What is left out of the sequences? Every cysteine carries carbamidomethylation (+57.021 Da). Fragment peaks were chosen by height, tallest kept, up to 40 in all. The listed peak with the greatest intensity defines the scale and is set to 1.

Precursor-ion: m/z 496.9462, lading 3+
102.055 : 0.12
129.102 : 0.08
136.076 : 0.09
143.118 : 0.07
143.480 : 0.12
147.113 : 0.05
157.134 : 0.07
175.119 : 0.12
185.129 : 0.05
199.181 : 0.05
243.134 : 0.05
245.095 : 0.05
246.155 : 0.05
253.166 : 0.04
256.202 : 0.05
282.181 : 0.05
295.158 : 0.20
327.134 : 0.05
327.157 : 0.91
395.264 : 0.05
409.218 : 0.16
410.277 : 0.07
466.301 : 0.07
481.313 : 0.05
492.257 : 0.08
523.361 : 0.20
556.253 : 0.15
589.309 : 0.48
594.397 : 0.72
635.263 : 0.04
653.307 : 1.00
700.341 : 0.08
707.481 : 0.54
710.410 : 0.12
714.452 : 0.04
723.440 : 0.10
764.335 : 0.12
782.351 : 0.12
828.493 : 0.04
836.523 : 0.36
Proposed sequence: KPALIALEPM(ox)YAR, 99%
Elemental formula: C68H113N17O18S | Mass error: -0.2 ppm | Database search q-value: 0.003 | Measured neutral mass: 1487.817 Da | Cleavage: one end was not made by the enzyme
Ion assignments: 175.119 (y1), 246.155 (y2), 409.218 (y3), 556.253 (y4), 653.307 (y5), 327.157 (y5++), 782.351 (y6), 410.277 (b4), 523.361 (b5), 594.397 (b6), 707.481 (b7), 836.523 (b8), 492.257 (y4-CH4SO), 589.309 (y5-CH4SO), 295.158 (y5-CH4SO++), 764.335 (y6-H2O), 157.134 (internal AL-CO), 185.129 (internal AL), 243.134 (internal LE), 245.095 (internal PM(ox)), 282.181 (internal PAL), 395.264 (internal PALI), 466.301 (internal PALIA), 102.055 (E immonium), 136.076 (Y immonium)

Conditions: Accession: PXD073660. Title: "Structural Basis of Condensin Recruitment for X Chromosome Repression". The sample was obtained from Caenorhabditis elegans. Recombinant proteins cross-linked with 0.5 mM BS3, cross-linked bands excised from SDS-PAGE, in-gel trypsin digest; Vanquish Neo with 50 cm µPAC Neo column, 60 min gradient; Orbitrap Ascend DDA, stepped HCD. Sample conditions: treatment: BS3 cross-linking; dose: 0.5 mM BS3; extract: in-gel trypsin digest of cross-linked bands. Protease used: trypsin. The instrument in this experiment was Orbitrap Ascend.